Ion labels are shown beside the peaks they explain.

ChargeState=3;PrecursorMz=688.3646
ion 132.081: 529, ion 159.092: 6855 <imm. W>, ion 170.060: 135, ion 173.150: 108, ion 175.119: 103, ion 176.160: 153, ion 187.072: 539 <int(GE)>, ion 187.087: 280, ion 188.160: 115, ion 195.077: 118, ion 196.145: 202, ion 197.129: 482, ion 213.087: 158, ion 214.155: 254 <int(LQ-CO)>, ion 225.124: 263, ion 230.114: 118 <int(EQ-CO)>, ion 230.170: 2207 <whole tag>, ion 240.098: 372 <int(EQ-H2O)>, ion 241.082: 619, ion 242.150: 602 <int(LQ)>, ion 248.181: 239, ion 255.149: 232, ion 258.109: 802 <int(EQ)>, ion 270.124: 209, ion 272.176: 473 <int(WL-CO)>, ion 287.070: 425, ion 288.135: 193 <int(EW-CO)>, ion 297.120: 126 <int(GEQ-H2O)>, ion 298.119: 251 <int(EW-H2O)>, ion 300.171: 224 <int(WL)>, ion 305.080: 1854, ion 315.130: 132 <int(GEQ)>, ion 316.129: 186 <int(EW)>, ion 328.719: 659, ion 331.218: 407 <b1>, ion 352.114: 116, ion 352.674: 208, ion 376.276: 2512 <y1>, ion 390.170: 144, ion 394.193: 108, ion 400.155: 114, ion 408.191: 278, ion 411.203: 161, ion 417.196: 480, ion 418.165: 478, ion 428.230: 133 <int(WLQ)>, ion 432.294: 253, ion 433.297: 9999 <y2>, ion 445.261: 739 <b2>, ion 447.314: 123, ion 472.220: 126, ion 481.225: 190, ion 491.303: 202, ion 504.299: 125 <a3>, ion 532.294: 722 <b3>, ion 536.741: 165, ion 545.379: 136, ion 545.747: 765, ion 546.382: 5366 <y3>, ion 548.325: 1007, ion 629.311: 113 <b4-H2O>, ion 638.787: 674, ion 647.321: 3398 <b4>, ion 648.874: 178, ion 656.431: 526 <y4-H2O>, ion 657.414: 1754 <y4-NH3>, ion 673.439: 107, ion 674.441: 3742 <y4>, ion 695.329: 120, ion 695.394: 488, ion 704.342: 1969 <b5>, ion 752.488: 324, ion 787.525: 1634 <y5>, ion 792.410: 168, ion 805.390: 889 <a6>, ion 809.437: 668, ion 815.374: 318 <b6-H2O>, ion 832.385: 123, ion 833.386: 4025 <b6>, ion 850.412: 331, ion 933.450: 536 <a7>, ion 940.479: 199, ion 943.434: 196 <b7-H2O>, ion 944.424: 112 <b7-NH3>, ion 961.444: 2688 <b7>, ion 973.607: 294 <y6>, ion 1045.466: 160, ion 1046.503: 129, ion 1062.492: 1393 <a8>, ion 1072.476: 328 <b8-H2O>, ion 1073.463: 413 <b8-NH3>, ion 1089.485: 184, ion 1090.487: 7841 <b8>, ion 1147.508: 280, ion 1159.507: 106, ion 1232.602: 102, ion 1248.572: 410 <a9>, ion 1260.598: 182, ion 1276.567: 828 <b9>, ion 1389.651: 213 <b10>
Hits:
* (tmt)-TNSDGEQEWLQLGK(tmt)	99%
Calculated mass: 2062.0737 Da | Mass error: -0.8 ppm | Matched intensity: 80% | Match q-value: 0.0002 | Species: Drosophila melanogaster | Precursor neutral mass: 2062.072 Da

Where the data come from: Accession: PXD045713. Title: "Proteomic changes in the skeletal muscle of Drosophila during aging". The analysed material came from Drosophila melanogaster. Sample conditions: run type: fraction series; strain: w1118; material: thorax (skeletal muscle), male; mixed conditions: age 1 week and 8 weeks; fraction: 14. Digestion was done with trypsin. Precursors were fragmented using HCD; instrument: Orbitrap Fusion.